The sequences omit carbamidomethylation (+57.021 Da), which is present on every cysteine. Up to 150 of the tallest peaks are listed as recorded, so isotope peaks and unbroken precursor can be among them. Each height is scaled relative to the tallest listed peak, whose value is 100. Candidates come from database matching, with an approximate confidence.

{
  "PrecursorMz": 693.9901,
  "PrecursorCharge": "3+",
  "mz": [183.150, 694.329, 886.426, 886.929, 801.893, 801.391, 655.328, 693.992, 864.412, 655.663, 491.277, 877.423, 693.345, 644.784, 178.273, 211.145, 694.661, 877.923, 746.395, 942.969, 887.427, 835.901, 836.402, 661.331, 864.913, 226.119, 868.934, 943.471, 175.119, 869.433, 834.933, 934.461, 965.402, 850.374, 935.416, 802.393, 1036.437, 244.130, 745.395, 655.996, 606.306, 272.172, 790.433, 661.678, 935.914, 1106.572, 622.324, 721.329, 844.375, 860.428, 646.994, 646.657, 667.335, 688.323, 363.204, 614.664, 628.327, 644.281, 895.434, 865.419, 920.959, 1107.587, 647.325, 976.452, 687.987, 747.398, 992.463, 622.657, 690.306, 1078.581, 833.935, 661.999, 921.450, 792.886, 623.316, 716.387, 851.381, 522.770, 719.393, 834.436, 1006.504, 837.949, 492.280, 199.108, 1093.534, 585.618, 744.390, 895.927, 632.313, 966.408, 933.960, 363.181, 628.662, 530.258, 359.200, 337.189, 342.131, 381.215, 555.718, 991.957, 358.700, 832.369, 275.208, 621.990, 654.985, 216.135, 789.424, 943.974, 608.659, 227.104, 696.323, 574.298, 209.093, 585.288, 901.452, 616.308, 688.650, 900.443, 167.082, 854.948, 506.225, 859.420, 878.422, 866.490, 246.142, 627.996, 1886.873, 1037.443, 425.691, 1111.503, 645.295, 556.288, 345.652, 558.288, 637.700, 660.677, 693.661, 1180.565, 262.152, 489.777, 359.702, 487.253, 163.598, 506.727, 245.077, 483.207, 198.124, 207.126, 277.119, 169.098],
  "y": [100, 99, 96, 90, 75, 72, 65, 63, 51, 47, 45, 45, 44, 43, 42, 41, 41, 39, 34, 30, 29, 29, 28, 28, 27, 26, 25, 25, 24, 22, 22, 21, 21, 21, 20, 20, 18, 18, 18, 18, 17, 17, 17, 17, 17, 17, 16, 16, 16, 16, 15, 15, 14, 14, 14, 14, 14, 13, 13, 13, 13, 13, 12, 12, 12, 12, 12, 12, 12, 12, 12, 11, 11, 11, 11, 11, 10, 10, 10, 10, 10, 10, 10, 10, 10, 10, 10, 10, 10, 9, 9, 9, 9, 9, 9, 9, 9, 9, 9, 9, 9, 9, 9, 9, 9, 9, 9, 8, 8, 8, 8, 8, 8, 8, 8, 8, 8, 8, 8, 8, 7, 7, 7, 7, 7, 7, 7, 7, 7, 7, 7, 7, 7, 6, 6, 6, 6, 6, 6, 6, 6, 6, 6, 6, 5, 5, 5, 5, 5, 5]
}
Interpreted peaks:
| m/z | ion |
|---|---|
| 175.119 | y1 +R |
| 363.181 | y3 +GM |
| 491.277 | y4 +K |
| 246.142 | y4 2+ |
| 606.306 | y5 +D |
| 721.329 | y6 +D |
| 850.374 | y7 +E |
| 425.691 | y7 2+ |
| 965.402 | y8 +D |
| 483.207 | y8 2+ |
| 1036.437 | y9 +A |
| 696.323 | y12 2+ +RQA |
| 801.391 | y14 2+ +PL |
| 935.416 | y16 2+ +TS[+79.9663] |
| 991.957 | y17 2+ +L |
| 211.145 | b2 +PL |
| 487.253 | b8 2+ |
| 522.770 | b9 2+ +A |
| 558.288 | b10 2+ +A |
| 832.369 | y7-H2O |
| 835.901 | y15-H3PO4 2+ |
| 886.426 | y16-H3PO4 2+ |
| 942.969 | y17-H3PO4 2+ |
| 381.215 | b4-H3PO4 |
| 183.150 | a2 |
| 661.331 | precursor-H3PO4 3+ |
| 687.987 | precursor-H2O 3+ |
| 693.992 | precursor 3+ |
| 492.280 | y4 iso1 |
| 688.323 | precursor-H2O 3+ iso1 |
| 688.650 | precursor-H2O 3+ iso2 |
| 694.329 | precursor 3+ iso1 |
| 694.661 | precursor 3+ iso2 |
| 801.893 | y14 2+ iso1 |
| 802.393 | y14 2+ iso2 |
| 836.402 | y15-H3PO4 2+ iso1 |
| 851.381 | y7 iso1 |
| 886.929 | y16-H3PO4 2+ iso1 |
| 887.427 | y16-H3PO4 2+ iso2 |
| 935.914 | y16 2+ iso1 |
| 943.471 | y17-H3PO4 2+ iso1 |
| 943.974 | y17-H3PO4 2+ iso2 |
| 966.408 | y8 iso1 |
| 992.463 | y17 2+ iso1 |
| 1037.443 | y9 iso1 |
Candidate: PLTS[+79.9663]PLRQAADEDDKGMR
Assignment confidence: 98%
Alternatives: nothing close
Modifications: phosphorylation on S4
Formula: C82H139N26O33PS
Calculated mass: 2078.9456 Da
Bonds covered: 13 of 17
Residues whose order the peaks leave open: T3-S4, P5-L6, R7-Q8, G16-M17

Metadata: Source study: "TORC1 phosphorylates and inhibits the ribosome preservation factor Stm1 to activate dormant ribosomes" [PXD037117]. The study's record names Saccharomyces cerevisiae and Homo sapiens. Sample details: extract: phosphopeptides (Fe(III)-IMAC enrichment). The instrument was Orbitrap Fusion Lumos.